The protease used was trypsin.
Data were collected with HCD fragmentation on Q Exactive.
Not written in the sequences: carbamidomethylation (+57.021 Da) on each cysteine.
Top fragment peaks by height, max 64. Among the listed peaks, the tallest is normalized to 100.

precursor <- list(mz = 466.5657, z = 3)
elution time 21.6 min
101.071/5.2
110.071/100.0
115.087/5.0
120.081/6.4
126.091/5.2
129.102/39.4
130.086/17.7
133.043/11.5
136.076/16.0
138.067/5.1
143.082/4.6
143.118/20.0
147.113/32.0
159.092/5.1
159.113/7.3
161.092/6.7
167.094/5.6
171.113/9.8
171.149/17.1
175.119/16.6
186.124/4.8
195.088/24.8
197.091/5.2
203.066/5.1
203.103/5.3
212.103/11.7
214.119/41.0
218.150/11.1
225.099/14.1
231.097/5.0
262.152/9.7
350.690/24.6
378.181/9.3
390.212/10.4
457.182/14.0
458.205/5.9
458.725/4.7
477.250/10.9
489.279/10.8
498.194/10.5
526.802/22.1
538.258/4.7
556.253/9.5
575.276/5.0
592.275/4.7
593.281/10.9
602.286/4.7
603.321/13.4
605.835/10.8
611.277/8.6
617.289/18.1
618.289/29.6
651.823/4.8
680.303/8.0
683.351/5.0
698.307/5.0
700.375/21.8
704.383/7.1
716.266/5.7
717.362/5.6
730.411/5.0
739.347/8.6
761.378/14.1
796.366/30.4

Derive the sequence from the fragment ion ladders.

Precursor (3+) at m/z 466.5657: neutral mass 1396.675 Da.

y series, C-terminal end first, starting from the mass of water plus a proton (19.018):
y1 175.119: +156.101 = R
y2 262.152: +87.033 = S
y3 390.212: +128.060 = Q
y4 489.279: +99.067 = V
y5 603.321: +114.042 = N
y6 700.375: +97.054 = P
From the last y ion up to MH+: 697.31 = a gap of unknown composition

b series (read from the N-terminus; start 1.007, a proton):
b2 225.099: +224.092 = a gap (could be H + S, in either order)
b? 498.194: +273.095 = a gap (could be C(+57.02) + L/I, or S + W, in either order)
b? 611.277: +113.083 = L/I
b? 698.307: +87.030 = S

Partial sequence: [224.092][273.095]LSPNVQSR. Any L could be I.

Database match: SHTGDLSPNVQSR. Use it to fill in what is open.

224.092: SH, 224.091 by calculation
273.095: TGD, 273.096 by calculation
Calculated mass 1396.670 Da; observed 1396.675 Da.

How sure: almost certain, 99%
Peak assignments: 175.12 [y1], 262.15 [y2], 390.21 [y3], 489.28 [y4], 603.32 [y5], 700.38 [y6], 350.69 [y6²⁺], 225.10 [b2], 498.19 [b5], 611.28 [b6], 698.31 [b7], 683.35 [y6-NH3], 680.30 [b7-H2O], 101.07 [immonium Q], 110.07 [immonium H]
Probable second peptide in the scan: HGFDVCAK [z=2] - 147.11 [y1], 195.09 [b2], 218.15 [y2], 378.18 [y3], 457.18 [b4], 477.25 [y4], 556.25 [b5], 592.28 [y5], 739.35 [y6], 796.37 [y7]